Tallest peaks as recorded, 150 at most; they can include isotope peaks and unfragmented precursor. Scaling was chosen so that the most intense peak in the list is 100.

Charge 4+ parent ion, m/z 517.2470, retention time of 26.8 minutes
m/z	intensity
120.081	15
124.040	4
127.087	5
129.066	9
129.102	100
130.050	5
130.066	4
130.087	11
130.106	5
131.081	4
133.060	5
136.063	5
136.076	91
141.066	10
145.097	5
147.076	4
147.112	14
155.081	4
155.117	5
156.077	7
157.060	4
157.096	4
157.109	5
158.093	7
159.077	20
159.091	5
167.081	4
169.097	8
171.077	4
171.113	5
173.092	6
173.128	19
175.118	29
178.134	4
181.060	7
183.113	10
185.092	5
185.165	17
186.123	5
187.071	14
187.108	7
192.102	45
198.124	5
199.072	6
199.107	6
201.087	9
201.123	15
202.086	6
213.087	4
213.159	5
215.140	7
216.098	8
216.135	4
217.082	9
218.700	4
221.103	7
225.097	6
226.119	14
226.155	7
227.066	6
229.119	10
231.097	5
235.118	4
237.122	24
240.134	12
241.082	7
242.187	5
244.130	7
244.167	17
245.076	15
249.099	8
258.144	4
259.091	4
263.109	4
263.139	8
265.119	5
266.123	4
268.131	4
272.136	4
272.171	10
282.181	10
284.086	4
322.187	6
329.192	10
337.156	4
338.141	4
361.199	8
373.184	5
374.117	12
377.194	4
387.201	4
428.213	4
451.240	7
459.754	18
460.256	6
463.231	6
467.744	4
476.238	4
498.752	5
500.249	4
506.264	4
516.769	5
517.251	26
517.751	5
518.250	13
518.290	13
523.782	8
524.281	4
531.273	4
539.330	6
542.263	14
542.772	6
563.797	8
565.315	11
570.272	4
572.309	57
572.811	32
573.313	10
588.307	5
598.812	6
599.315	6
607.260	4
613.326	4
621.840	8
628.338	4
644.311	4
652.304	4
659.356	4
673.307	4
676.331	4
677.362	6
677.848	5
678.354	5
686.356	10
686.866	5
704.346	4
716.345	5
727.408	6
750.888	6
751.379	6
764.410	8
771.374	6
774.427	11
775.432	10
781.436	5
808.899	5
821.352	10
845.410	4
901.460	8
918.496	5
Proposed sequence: YTGEDEEVPQHAQPRGPR (99%)
Formula: C87H132N28O31
Monoisotopic mass: 2064.9613 Da
Precursor error: -1.2 ppm
Neutral mass: 2064.959 Da
Peak identities:
136.08: imm(Y)
572.31: y10^2+
572.81: y10^2+ M+1
175.12: y1
237.12: a2
459.75: y8^2+
374.12: internal EDE
565.32: y5-NH3
573.31: y10^2+ M+2
272.17: y2
686.36: y12^2+
329.19: y3
621.84: y11^2+
901.46: y8-NH3
563.80: y10-NH3^2+
764.41: y7-NH3
523.78: y9^2+
451.24: y8-NH3^2+
158.09: y1-NH3
750.89: y13^2+
460.26: y8^2+ M+1
677.36: y12-H2O^2+
157.11: y1-H2O
265.12: b2
918.50: y8
781.44: y7
677.85: y12-NH3^2+
678.35: y12-NH3^2+ M+1
524.28: y9^2+ M+1
613.33: y11-NH3^2+

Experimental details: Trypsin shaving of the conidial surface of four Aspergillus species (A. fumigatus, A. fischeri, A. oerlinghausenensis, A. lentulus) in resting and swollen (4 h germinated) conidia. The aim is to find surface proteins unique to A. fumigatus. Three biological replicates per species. Sample conditions: material: conidial surface peptides (trypsin shaving); medium: potato dextrose agar. enzyme=trypsin. These spectra were measured on Q Exactive HF.